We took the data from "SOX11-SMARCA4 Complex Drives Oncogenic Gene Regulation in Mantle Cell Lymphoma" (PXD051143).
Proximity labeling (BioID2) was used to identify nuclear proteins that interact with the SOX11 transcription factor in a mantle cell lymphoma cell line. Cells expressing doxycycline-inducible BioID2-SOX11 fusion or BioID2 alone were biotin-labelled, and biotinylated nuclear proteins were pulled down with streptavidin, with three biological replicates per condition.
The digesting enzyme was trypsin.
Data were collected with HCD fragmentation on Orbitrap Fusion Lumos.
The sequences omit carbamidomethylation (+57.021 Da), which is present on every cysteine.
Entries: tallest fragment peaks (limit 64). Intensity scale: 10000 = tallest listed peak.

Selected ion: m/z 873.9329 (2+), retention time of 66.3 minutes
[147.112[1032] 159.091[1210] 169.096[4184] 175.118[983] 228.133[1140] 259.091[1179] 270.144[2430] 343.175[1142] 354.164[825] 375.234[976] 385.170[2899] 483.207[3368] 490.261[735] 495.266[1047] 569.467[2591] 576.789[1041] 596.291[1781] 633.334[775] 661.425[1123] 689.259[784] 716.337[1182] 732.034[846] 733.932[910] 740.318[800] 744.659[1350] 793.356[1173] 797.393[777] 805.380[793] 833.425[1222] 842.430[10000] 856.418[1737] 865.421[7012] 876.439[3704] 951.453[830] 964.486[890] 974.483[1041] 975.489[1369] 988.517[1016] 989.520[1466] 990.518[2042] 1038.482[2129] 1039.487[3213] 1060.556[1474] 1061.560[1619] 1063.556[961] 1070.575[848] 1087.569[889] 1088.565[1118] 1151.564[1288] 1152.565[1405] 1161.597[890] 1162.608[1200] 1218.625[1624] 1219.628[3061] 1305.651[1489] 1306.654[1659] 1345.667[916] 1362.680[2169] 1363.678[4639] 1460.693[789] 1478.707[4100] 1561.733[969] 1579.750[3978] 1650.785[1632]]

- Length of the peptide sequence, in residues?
  It has 15 residues.

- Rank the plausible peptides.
  (pyro)-QLEELLSDM(ox)KADVTR
ID confidence: 99%

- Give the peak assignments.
  865.421,precursor-NH3 2+
483.207,b4
1038.482,y9
596.291,b5
1152.565,y10 iso1
1151.564,y10
1088.565,y10-CH4SO iso1
974.483,y9-CH4SO
175.118,y1
375.234,y3
1087.569,y10-CH4SO
951.453,y8
354.164,b3
490.261,y4